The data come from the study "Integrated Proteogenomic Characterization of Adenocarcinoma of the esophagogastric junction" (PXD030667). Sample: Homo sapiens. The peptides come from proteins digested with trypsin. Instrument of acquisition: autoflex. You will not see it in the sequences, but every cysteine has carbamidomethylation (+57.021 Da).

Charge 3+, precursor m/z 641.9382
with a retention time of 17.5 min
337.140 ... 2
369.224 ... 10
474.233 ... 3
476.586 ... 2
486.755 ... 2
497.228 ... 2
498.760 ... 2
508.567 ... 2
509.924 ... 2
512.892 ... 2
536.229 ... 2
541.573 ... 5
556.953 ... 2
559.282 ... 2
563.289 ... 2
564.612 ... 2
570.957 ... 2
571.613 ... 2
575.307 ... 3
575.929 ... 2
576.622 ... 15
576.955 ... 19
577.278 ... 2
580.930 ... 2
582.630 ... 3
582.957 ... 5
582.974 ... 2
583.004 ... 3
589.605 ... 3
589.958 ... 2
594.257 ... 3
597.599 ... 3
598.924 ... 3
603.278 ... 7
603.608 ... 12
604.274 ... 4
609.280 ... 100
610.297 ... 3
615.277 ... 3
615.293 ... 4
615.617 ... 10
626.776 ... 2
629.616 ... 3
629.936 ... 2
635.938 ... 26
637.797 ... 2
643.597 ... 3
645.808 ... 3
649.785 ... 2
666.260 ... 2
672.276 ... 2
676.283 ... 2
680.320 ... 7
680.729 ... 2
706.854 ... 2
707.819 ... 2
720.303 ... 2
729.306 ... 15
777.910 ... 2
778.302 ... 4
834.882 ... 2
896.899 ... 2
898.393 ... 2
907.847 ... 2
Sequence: EGDVLRRS(+79.97)EEHS(+79.97)PPR (probable)
Formula: C72H120N26O32P2 | Monoisotopic mass: 1922.8037 Da | Share of listed intensity explained: 51% | Protein: RNA-binding protein 12B (RBM12B, Q8IXT5) | Location: 243-257 | Protein's organism: Homo sapiens | Precursor neutral mass: 1922.793 Da
Peak labels: y3 at 369.224, y4 at 536.229, y5++ at 337.140, y12+++ at 541.573, y14+++ at 598.924, b8++ at 497.228, b12++ at 778.302, y5-H3PO4 at 575.307, b10-H3PO4++ at 577.278, b11-H3PO4++ at 645.808, b12-H3PO4++ at 729.306, parent-H3PO4+++ at 609.280, parent-H2O+++ at 635.938